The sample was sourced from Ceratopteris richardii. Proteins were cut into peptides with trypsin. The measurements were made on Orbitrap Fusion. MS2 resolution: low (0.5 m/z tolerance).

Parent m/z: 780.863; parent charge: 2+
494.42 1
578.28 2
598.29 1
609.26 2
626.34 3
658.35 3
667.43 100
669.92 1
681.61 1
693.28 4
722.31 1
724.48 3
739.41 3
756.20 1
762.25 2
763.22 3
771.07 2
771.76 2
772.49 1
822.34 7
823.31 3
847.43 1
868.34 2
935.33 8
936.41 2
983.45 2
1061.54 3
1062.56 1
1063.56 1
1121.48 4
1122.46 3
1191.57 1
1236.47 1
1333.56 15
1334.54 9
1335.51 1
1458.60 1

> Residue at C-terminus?
Lysine (K)

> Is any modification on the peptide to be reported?
Nope.

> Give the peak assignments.
y5 = 578.28, y6 +D = 693.28, y7 +E = 822.34, y8 +I = 935.33, y9 +W = 1121.48, y11 +PD = 1333.56, y11²⁺ = 667.43, y12²⁺ +N = 724.48, b5 = 626.34, b6 +I = 739.41, b8 +ED = 983.45, y11-H2O²⁺ = 658.35, b5-NH3 = 609.26, y7 13C = 823.31, y8 13C = 936.41, y9 13C = 1122.46, y11 13C = 1334.54

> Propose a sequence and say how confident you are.
LNPDWIEDQSSEK (almost certain)

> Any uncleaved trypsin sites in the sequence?
No.

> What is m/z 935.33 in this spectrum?
Peak at m/z 935.33, assigned y8: the last 8 residues (IEDQSSEK), charge 1+.

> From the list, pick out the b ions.
b5, b6 and b8.

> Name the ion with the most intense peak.
Peak m/z 667.43 -> y11²⁺: the last 11 residues (PDWIEDQSSEK), charge 2+.